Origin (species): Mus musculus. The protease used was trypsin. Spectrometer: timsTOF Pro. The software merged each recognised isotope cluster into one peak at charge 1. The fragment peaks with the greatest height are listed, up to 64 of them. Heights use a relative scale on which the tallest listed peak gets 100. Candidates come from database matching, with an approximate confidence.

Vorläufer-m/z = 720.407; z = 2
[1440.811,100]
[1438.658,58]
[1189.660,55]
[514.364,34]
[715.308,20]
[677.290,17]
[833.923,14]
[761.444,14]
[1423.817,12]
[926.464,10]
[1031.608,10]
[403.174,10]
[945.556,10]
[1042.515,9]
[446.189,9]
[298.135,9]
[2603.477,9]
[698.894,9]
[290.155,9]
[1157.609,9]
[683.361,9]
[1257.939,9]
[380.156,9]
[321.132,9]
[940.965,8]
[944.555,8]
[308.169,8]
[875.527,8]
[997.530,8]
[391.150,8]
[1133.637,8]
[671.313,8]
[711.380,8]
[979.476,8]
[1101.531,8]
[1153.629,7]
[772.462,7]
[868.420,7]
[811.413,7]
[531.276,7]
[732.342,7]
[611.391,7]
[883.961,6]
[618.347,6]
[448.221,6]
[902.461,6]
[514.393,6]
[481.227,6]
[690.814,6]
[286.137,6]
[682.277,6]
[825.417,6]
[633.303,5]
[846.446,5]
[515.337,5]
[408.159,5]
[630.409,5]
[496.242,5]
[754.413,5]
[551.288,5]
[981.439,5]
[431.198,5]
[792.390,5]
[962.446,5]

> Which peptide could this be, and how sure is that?
HIGTSAIMDLLLR, 0.90; or HIGTSALMDLLLR, 0.05
I/L variants: identical fragment masses.

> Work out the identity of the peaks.
mz,ion
290.155,b3-18
308.169,b3
496.242,b5
514.364,y4
611.391,y5-18
811.413,b8
944.555,y8
945.556,y8 13C
1031.608,y9
1189.660,y11

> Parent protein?
Serine/threonine-protein phosphatase 6 regulatory subunit 1 (Ppp6r1, Q7TSI3), residues 156 to 168; the same sequence is also encoded elsewhere (other genes: 2).